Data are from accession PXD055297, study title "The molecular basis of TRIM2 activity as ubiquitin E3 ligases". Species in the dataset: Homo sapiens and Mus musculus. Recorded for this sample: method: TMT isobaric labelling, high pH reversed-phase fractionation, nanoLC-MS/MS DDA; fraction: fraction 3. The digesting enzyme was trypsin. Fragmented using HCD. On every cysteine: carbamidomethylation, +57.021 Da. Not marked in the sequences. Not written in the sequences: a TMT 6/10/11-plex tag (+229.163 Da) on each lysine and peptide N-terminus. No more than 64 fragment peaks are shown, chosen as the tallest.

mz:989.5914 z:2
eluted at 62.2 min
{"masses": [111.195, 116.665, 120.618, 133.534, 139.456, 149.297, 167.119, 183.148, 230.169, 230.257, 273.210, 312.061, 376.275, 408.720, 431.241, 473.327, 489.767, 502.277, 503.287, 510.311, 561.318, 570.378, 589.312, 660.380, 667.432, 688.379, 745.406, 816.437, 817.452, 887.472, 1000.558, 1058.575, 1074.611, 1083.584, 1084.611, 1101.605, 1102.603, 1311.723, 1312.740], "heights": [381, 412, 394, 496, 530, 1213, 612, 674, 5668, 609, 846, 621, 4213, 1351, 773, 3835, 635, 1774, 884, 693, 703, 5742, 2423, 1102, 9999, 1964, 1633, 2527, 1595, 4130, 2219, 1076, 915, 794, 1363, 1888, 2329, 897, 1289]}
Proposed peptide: GSGASVGAALTPLPPPK
Confidence: 0.99
Monoisotopic mass: 1977.1665 Da | Mass error: +0.9 ppm | Matched intensity: 75% | Bonds covered: 13 of 16 | Taxon: Mus musculus | Observed mass: 1977.168 Da | Residues the ladder does not order: G1-G3, P12-L13
Ion assignments: 230.169 (cleaved tag), 376.275 (y1), 431.241 (b3), 473.327 (y2), 502.277 (b4), 561.318 (a5), 570.378 (y3), 589.312 (b5), 660.380 (a6), 667.432 (y4), 688.379 (b6), 745.406 (b7), 816.437 (b8), 887.472 (b9), 1000.558 (b10), 1083.584 (b11-H2O), 1101.605 (b11), 1102.603 (b11 13C)